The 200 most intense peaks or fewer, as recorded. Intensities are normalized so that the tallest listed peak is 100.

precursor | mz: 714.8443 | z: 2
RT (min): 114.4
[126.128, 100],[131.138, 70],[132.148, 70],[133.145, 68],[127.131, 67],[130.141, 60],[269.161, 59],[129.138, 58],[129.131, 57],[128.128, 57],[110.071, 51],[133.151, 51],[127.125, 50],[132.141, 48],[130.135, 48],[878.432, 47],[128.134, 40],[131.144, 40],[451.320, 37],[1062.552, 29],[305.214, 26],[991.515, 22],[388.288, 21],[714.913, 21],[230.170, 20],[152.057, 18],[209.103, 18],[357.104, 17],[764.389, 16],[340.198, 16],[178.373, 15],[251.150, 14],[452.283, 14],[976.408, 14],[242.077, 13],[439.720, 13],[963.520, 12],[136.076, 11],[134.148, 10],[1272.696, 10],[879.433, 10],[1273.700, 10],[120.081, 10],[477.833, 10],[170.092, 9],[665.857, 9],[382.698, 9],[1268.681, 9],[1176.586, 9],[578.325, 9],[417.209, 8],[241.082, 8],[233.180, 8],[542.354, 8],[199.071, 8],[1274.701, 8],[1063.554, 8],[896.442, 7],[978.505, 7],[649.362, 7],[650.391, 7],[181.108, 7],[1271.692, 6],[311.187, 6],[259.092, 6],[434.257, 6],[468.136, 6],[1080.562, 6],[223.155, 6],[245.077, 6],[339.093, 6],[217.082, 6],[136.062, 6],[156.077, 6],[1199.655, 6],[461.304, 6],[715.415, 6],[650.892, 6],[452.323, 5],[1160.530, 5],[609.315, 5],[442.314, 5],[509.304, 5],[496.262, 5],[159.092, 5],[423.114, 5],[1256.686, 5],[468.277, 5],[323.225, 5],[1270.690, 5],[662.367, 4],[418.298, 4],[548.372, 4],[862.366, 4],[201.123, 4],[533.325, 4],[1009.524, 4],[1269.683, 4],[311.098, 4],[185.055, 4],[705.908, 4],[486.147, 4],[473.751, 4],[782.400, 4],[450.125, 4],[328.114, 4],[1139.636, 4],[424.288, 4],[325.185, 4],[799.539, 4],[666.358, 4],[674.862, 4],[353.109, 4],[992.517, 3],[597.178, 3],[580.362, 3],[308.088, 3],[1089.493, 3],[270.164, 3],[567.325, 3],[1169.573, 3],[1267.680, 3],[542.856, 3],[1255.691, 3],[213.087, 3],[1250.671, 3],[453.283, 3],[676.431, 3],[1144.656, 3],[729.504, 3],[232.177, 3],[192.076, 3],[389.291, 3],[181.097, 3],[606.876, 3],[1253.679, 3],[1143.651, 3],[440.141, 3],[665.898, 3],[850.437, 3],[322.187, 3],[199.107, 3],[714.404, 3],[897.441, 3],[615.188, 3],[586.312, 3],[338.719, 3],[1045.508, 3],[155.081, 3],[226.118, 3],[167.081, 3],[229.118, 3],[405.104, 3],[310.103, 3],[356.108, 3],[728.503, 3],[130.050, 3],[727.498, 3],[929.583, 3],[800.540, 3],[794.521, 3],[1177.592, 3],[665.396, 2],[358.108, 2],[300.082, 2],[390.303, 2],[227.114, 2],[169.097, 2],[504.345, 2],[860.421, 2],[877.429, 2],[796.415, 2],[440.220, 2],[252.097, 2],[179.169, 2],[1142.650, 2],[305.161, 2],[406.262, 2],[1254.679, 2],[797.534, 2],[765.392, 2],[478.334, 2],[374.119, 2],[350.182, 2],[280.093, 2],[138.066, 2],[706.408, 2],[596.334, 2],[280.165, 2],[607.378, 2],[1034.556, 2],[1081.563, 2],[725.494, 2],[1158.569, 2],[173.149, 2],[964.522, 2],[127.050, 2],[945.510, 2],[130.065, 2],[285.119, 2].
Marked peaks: 110.071 [immonium H], 120.081 [immonium F], 126.128 [reporter ion], 127.125 [reporter ion], 127.131 [reporter ion], 128.128 [reporter ion], 128.134 [reporter ion], 129.131 [reporter ion], 129.138 [reporter ion], 130.135 [reporter ion], 130.141 [reporter ion], 131.138 [reporter ion], 131.144 [reporter ion], 132.141 [reporter ion], 132.148 [reporter ion], 133.145 [reporter ion], 133.151 [reporter ion], 134.148 [reporter ion], 251.150 [y2-H2O+], 269.161 [y2+], 270.164 [y2+ 13C], 305.214 [intact tag], 322.187 [y3-H2O+], 340.198 [y3+], 424.288 [a1+], 452.283 [b1+], 453.283 [b1+ 13C], 509.304 [b2+], 567.325 [y5+], 578.325 [b3-H3PO4+], 649.362 [b4-H3PO4+], 665.857 [precursor-H3PO4++], 666.358 [precursor-H3PO4++ 13C], 764.389 [b5-H3PO4+], 765.392 [b5-H3PO4+ 13C], 862.366 [b5+], 878.432 [b6-H3PO4+], 879.433 [b6-H3PO4+ 13C], 976.408 [b6+], 991.515 [b7-H3PO4+], 992.517 [b7-H3PO4+ 13C], 1062.552 [b8-H3PO4+], 1063.554 [b8-H3PO4+ 13C], 1089.493 [b7+], 1160.530 [b8+]
Likeliest peptide: [+304.2071]-FGS[+79.9663]ADNIAHL
Confidence: near certain
Lower-ranked matches: nothing close
Elemental formula: C54[13C]7H95N14[15N]2O21P
Bond coverage: 6 of 9
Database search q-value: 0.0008
Observed mass: 1427.674 Da
Order not fixed by the main ion series: S3-D5, H9-L10

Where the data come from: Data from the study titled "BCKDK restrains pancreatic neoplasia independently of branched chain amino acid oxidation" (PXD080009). The biological material was derived from Mus musculus. Sample details: material: pancreas tissue; extract: phosphopeptide enrichment (Fe-NTA). For digestion, trypsin was used. The measurements used Orbitrap Fusion Lumos as the mass spectrometer and HCD for fragmentation.